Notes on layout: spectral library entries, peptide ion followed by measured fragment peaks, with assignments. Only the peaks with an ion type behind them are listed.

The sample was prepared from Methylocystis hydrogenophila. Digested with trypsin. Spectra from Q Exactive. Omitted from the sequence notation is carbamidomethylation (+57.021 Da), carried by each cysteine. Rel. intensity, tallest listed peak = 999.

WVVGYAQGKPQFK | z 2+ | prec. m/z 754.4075
120.081, int 60 = F immonium
129.102, int 188 = y1-H2O
130.086, int 52 = y1-NH3
136.076, int 156 = Y immonium
147.113, int 123 = y1
159.092, int 235 = W immonium
226.119, int 89 = int. PQ
258.160, int 999 = a2
286.155, int 760 = b2
294.182, int 119 = y2
314.183, int 62 = int. QGK
320.159, int 73 = int. VGY
385.221, int 80 = b3
442.245, int 52 = b4
452.255, int 58 = y8^2+
519.295, int 489 = y4
562.299, int 136 = y10^2+
605.302, int 68 = b5
611.833, int 369 = y11^2+
661.369, int 55 = y12^2+
704.405, int 220 = y6
745.896, int 104 = p-NH3^2+
815.443, int 96 = y7-NH3
832.471, int 153 = y7
903.505, int 317 = y8
1066.564, int 115 = y9
1123.591, int 506 = y10
1222.659, int 547 = y11
Match confidence: firm, 99%

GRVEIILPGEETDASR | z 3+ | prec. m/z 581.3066
127.087, int 44 = int. PG-CO
155.081, int 170 = int. PG
175.119, int 142 = y1
201.124, int 93 = int. VE-CO
229.118, int 65 = int. VE
284.124, int 127 = int. PGE
333.188, int 198 = y3
413.167, int 81 = int. PGEE
442.240, int 119 = b4
448.214, int 110 = y4
472.208, int 111 = y9-H2O^2+
481.215, int 876 = y9^2+
527.331, int 39 = a5
537.750, int 48 = y10^2+
549.263, int 197 = y5
555.325, int 412 = b5
640.415, int 189 = a6
668.409, int 999 = b6
753.499, int 293 = a7
781.493, int 861 = b7
807.346, int 155 = y7
846.351, int 50 = y8-H2O
864.368, int 511 = y8
943.406, int 54 = y9-H2O
961.422, int 875 = y9
Match confidence: firm, 99%